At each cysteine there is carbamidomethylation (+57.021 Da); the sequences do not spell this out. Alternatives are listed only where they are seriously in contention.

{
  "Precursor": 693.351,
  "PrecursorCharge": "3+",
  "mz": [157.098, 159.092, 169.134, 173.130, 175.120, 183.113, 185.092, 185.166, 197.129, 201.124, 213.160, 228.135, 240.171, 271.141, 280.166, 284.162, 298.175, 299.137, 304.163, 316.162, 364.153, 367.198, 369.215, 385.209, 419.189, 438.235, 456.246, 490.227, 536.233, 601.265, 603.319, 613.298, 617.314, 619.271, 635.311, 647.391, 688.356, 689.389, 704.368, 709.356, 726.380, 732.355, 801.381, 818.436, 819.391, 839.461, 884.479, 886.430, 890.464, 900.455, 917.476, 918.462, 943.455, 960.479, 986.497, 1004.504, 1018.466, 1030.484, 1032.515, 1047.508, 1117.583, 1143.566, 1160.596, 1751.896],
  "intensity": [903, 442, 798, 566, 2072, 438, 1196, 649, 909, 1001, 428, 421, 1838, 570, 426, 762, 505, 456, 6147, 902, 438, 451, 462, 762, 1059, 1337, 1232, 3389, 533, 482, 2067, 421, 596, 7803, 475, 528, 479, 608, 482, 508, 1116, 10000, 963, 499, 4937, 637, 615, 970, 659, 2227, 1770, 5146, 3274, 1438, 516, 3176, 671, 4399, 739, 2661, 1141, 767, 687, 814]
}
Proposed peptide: SPVTAFTDVLSGK[Carbamyl]IEADER [90%]
Mods: carbamylation on K13; Chemical formula: C89H144N24O33; Monoisotopic mass: 2077.0328 Da; Backbone bonds with an ion: 16 of 18; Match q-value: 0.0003; Protein match: Glutamyl-Q tRNA(Asp) synthetase (gluQRS, A0A7H8U8T1); Species: Enterobacter cloacae; Precursor neutral mass: 2077.031 Da; Residues whose order the peaks leave open: S1-P2, G12-K13
Assigned peaks: 157.10 -> a2 | 169.13 -> internal PV-CO | 173.13 -> internal VT-CO | 175.12 -> y1 | 183.11 -> internal VT-H2O | 185.09 -> b2 | 185.17 -> internal VL-CO | 197.13 -> internal PV | 201.12 -> internal VT | 213.16 -> internal VL | 280.17 -> internal PVT-H2O | 284.16 -> b3 | 298.18 -> internal PVT | 304.16 -> y2 | 316.16 -> internal SGK[Carbamyl] | 364.15 -> internal FTD | 367.20 -> b4-H2O | 369.22 -> internal PVTA | 385.21 -> b4 | 419.19 -> y3 | 438.24 -> b5-H2O | 456.25 -> b5 | 490.23 -> y4 | 601.27 -> y5-H2O | 603.32 -> b6 | 619.27 -> y5 | 704.37 -> b7 | 732.36 -> y6 | 801.38 -> b8-H2O | 819.39 -> b8 | 886.43 -> y7-NH3 | 890.46 -> a9 | 900.46 -> b9-H2O | 918.46 -> b9 | 943.46 -> y8-NH3 | 960.48 -> y8 | 1030.48 -> y9-NH3 | 1047.51 -> y9 | 1143.57 -> y10-NH3 | 1160.60 -> y10

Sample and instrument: The sample analysed here came from Enterobacter cloacae. Conditions of this sample: strain: ATCC 23355; material: cell lysate; extract: streptavidin enrichment of click-labelled proteins. The digestion used trypsin. Data acquired on Q Exactive Plus. Peaks come from MaxQuant's processed lists, in which most multiply charged fragments are given as 1+.